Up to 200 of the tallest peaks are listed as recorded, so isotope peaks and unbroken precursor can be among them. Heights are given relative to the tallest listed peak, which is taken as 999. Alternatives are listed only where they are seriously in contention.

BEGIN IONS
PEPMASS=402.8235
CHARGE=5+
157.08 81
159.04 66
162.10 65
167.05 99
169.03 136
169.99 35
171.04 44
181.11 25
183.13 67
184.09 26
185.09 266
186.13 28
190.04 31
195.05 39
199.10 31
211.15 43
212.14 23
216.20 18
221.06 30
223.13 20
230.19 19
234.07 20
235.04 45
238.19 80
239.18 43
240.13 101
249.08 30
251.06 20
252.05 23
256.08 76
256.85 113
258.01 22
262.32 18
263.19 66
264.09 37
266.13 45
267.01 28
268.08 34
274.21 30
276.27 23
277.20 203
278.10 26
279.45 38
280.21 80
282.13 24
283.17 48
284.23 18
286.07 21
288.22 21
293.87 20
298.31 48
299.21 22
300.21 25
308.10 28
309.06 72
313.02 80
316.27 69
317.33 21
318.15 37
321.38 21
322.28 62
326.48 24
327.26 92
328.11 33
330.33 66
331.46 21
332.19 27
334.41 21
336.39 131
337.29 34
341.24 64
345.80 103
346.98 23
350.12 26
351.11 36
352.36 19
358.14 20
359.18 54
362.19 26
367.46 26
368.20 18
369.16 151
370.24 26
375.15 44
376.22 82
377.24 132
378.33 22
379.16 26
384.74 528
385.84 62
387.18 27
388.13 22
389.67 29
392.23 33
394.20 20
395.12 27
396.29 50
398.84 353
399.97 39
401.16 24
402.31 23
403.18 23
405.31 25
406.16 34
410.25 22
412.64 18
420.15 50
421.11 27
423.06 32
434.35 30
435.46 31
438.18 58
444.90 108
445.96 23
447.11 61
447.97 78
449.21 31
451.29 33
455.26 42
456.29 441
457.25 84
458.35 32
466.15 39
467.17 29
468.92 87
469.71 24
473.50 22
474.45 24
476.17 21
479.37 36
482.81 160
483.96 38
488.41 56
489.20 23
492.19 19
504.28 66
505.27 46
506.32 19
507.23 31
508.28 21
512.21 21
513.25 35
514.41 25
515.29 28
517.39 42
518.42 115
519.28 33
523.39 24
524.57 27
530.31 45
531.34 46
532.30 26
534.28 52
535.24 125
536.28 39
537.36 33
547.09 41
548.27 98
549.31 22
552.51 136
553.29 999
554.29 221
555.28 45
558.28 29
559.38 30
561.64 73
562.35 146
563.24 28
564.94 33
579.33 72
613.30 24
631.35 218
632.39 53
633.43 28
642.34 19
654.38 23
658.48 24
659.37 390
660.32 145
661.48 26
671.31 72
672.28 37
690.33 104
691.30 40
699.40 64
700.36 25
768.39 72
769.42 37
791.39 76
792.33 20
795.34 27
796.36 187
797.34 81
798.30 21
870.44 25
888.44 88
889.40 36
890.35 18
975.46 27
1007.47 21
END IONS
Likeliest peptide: PIR(+10)PGQHPAASPTHPSAIR(+10) (firm)
Modifications: a heavy SILAC label on R3 and a heavy SILAC label on R19
Molecular formula: C75[13C]12H140N22[15N]8O24
Calculated mass: 2009.0822 Da
Precursor mass error: -0.5 ppm
Backbone bonds with an ion: 14 of 18
Protein: Kinesin-1 heavy chain (KIF5B, P33176)
Protein's organism: Homo sapiens
Measured neutral mass: 2009.081 Da
Peak assignments: 185.09 -> y_1; 369.16 -> y_3; 456.29 -> y_4; 553.29 -> y_5; 277.20 -> y_5^2+; 690.33 -> y_6; 791.39 -> y_7; 888.44 -> y_8; 444.90 -> y_8^2+; 975.46 -> y_9; 211.15 -> b_2; 377.24 -> b_3; 531.34 -> b_5; 659.37 -> b_6; 796.36 -> b_7; 398.84 -> b_7^2+; 482.81 -> b_9^2+; 518.42 -> b_10^2+; 167.05 -> y_1-18; 280.21 -> y_2-18; 535.24 -> y_5-18; 631.35 -> a_6; 345.80 -> y_6^2+ or b_10^3+; 370.24 -> y_3 iso1; 378.33 -> b_3 iso1; 554.29 -> y_5 iso1; 660.32 -> b_6 iso1; 691.30 -> y_6 iso1; 792.33 -> y_7 iso1; 797.34 -> b_7 iso1; 889.40 -> y_8 iso1

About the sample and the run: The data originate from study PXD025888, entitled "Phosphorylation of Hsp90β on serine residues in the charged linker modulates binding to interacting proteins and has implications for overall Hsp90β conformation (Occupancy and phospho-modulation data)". Sample: Homo sapiens. Data were collected on Orbitrap Fusion. Low-resolution MS/MS; allow 0.5 m/z on fragment masses.